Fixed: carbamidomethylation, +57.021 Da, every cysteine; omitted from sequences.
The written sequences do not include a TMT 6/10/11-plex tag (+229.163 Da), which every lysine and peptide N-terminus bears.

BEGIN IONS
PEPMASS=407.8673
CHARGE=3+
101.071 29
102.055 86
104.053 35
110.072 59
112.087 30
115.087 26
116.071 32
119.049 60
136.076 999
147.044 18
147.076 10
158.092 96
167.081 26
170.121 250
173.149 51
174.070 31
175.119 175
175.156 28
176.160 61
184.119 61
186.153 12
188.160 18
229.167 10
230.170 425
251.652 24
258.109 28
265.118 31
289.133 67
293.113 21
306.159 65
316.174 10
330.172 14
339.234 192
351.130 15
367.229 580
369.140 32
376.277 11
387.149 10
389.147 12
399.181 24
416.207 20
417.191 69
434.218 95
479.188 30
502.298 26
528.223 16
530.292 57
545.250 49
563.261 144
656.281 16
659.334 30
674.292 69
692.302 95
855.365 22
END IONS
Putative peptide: HYEEQMR
Chance of being right: 99%
Molecular formula: C49[13C]4H81N14[15N]O16S; Precursor error: -0.8 ppm; Share of listed intensity explained: 83%; Bonds covered: 6 of 6; From protein: TRAF2 and NCK-interacting protein kinase (TNIK, Q9UKE5); Residues: 426-432; Organism: Homo sapiens; Precursor neutral mass: 1220.580 Da; Order taken from the database: none
Fragment matches: {"imm. Y": 136.076, "b1": 367.229, "intact tag": 230.170, "a1": 339.234, "y1": 175.119, "y4": 563.261, "y1-NH3": 158.092, "y3": 434.218, "y5": 692.302, "imm. E": 102.055, "y5-H2O": 674.292, "y3-NH3": 417.191, "y2-NH3": 289.133, "y2": 306.159, "b1^2": 184.119, "imm. H": 110.072, "b2": 530.292, "y4-H2O": 545.250, "imm. M": 104.053, "EEQ-H2O internal": 369.140, "YE-CO internal": 265.118, "b3": 659.334, "imm. R-NH3": 112.087, "imm. Q": 101.071, "EQ internal": 258.109, "a2": 502.298, "y6": 855.365, "YE internal": 293.113, "y3-H2O": 416.207, "b3^2": 330.172, "EQM internal": 389.147, "EEQ internal": 387.149}

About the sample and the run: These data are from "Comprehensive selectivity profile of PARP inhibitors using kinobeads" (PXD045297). Sampled organism(s): Homo sapiens. Sample details: material: lysate mix of HEK293, K-562, HepG2 cells and placenta; method: kinobeads pull-down, TMT labelled. Digestion protease: trypsin.